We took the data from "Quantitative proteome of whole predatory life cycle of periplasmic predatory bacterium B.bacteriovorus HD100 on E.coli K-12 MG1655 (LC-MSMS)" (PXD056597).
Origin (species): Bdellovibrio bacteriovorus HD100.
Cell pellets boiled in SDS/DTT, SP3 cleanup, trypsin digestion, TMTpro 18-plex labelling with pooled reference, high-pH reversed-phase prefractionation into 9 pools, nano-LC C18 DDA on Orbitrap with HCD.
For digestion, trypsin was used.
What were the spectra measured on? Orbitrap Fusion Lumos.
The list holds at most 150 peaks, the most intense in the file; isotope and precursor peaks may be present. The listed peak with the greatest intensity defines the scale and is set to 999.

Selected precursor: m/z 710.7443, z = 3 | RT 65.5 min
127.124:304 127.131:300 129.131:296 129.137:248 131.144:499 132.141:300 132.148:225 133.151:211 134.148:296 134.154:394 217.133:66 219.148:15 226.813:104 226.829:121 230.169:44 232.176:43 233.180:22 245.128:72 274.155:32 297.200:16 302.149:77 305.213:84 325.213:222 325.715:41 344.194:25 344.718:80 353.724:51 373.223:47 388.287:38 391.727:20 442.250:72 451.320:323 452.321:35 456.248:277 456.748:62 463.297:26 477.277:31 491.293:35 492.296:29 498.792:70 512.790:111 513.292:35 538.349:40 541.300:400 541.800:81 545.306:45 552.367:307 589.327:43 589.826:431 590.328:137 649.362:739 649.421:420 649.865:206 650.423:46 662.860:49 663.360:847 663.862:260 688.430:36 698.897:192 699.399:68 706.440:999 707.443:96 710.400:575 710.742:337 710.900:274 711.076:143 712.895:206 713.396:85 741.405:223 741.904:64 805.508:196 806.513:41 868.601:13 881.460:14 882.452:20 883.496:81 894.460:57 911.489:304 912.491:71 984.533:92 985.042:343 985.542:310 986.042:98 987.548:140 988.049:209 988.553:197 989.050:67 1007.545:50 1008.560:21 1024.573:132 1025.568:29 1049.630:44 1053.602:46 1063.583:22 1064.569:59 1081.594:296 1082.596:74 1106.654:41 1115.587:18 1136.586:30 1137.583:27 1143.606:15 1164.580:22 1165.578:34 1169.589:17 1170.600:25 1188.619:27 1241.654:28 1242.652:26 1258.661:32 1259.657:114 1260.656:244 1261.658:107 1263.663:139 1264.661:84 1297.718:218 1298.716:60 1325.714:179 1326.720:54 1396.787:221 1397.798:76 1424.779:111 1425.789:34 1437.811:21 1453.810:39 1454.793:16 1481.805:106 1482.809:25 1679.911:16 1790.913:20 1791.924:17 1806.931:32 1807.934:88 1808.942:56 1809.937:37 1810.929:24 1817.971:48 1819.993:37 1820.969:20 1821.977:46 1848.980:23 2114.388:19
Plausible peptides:
- (tmtpro)-RYASEIGPFVGPTK(tmtpro) - 0.99
Share of listed intensity explained: 68% | Bond coverage: 10 of 13 | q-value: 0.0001 | Source protein: Glutamate dehydrogenase (Bd0717, Q6MPX2) | Residues: 133-146 | Organism: Bdellovibrio bacteriovorus | Neutral mass: 2129.211 Da | Stretches of unproven order: R1-S4
Annotated peaks: {"127.124": "tag reporter", "127.131": "tag reporter", "129.131": "tag reporter", "129.137": "tag reporter", "131.144": "tag reporter", "132.141": "tag reporter", "132.148": "tag reporter", "133.151": "tag reporter", "134.148": "tag reporter", "134.154": "tag reporter", "217.133": "internal-PF-CO", "245.128": "internal-PF", "302.149": "internal-GPF", "305.213": "whole tag", "325.213": "y3 2+", "325.715": "y3 2+ 13C", "344.194": "internal-PFV", "344.718": "y4-H2O 2+", "353.724": "y4 2+", "391.727": "b4 2+", "451.320": "y1", "452.321": "y1 13C", "456.248": "b5 2+", "456.748": "b5 2+ 13C", "512.790": "b6 2+", "513.292": "b6 2+ 13C", "541.300": "b7 2+", "541.800": "b7 2+ 13C", "552.367": "y2", "589.826": "b8 2+", "590.328": "b8 2+ 13C", "649.421": "y3", "650.423": "y3 13C", "663.360": "b9 2+", "663.862": "b9 2+ 13C", "688.430": "y4-H2O", "706.440": "y4", "707.443": "y4 13C", "710.742": "precursor 3+", "711.076": "precursor 3+ 13C", "712.895": "b10 2+", "713.396": "b10 2+ 13C", "741.405": "b11 2+", "741.904": "b11 2+ 13C", "805.508": "y5", "806.513": "y5 13C", "883.496": "a5", "894.460": "b5-NH3", "911.489": "b5", "912.491": "b5 13C", "1007.545": "b6-NH3", "1024.573": "b6", "1025.568": "b6 13C", "1049.630": "y7", "1053.602": "a7", "1063.583": "b7-H2O", "1064.569": "b7-NH3", "1081.594": "b7", "1082.596": "b7 13C", "1106.654": "y8", "1297.718": "a9", "1298.716": "a9 13C", "1325.714": "b9", "1326.720": "b9 13C", "1396.787": "a10", "1397.798": "a10 13C", "1424.779": "b10", "1425.789": "b10 13C", "1453.810": "a11", "1481.805": "b11", "1482.809": "b11 13C", "1679.911": "b13"}